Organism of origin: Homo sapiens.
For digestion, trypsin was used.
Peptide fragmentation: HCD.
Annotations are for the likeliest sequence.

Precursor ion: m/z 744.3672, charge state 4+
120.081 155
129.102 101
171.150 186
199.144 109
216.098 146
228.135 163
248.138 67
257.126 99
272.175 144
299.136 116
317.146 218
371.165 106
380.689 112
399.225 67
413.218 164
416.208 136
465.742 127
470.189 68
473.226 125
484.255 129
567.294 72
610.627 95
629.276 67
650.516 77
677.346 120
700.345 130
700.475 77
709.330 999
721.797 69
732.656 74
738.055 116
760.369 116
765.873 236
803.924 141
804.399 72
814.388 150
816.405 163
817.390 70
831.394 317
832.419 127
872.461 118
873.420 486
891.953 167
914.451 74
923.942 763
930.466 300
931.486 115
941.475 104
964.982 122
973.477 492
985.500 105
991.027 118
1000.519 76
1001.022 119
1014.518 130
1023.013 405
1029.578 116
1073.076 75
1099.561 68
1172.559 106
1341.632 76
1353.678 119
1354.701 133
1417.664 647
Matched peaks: y11 = 1417.664, y11++ = 709.330, y11+++ = 473.226, y12++ +I = 765.873, y13++ +T = 816.405, y14++ +N = 873.420, y15++ +T = 923.942, y16++ +V = 973.477, y17++ +V = 1023.013, b2 +IN = 228.135, b4 +NA = 413.218, b5 +A = 484.255, b7 +FE = 760.369, b8 +A = 831.394, b9 +V = 930.466, y1-H2O = 129.102, y7-H2O++ = 465.742, y16-CH4SO++ = 941.475, y16-NH3++ = 964.982, y17-NH3++ = 1014.518, y19-NH3++ = 1099.561, b8-NH3 = 814.388, internal VV-CO = 171.150, internal VV = 199.144, internal TN = 216.098, internal NAA = 257.126, internal TNT-H2O = 299.136, internal TNT = 317.146, internal NNAA = 371.165, internal EAVV = 399.225, internal PQED = 470.189, immonium F = 120.081
Assignment: INNAAFEAVVVTNTIPQEDKM(ox)KHC(cam)TK
Probability correct: 90%
Molecular formula: C127H208N36O42S2; Precursor error: -9.8 ppm; Share of listed intensity explained: 70%; Cleavages seen: 12 of 25; Protein match: Ribose-phosphate pyrophosphokinase 2 (PRPS2, P11908); Position in protein: 261-286